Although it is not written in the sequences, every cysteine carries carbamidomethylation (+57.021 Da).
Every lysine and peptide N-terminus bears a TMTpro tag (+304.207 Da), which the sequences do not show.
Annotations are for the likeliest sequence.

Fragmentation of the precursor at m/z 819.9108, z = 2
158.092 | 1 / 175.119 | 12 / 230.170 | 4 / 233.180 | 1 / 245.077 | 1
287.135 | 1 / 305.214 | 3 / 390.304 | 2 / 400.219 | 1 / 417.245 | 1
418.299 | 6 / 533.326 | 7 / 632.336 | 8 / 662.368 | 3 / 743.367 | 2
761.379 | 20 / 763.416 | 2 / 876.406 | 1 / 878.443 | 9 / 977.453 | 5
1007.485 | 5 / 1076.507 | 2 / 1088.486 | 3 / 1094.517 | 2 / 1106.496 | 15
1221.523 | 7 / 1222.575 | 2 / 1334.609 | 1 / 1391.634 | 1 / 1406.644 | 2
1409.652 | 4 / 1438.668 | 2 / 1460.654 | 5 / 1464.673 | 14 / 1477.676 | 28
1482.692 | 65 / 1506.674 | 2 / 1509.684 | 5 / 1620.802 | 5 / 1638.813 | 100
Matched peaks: 1638.81 p+, 761.38 y6+, 1106.50 y9+, 175.12 y1+, 878.44 b5+, 632.34 y5+, 1221.52 y10+, 533.33 b2+, 418.30 b1+, 977.45 y8+, 1007.49 b6+, 662.37 b3+, 305.21 intact tag, 1088.49 y9-H2O+, 1094.52 b7+, 390.30 a1+, 763.42 b4+, 1222.58 b8+, 1076.51 b7-H2O+, 743.37 y6-H2O+, 876.41 y7+, 400.22 y3-NH3+, 417.25 y3+, 287.14 y2-NH3+, 158.09 y1-NH3+
Proposed peptide: LDETDESQLER (0.99)
Modified residues: only the fixed ones
Chemical formula: C61[13C]7H112N16[15N]2O28
Matched intensity: 61%
Species: Python bivittatus
Precursor neutral mass: 1637.807 Da
Order not fixed by the main ion series: L9-E10

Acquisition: Sample origin: Python bivittatus. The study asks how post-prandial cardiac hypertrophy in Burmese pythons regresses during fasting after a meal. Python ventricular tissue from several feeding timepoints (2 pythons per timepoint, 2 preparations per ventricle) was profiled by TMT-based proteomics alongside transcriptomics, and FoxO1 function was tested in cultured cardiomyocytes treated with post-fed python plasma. The sample: material: heart ventricle tissue; mixed: pooled feeding timepoints (TMT multiplex). Digestion enzyme: trypsin. Acquisition was done on Q Exactive HF-X. These are deconvoluted peaks, so an ion of higher charge, the precursor included, can appear at its 1+ m/z.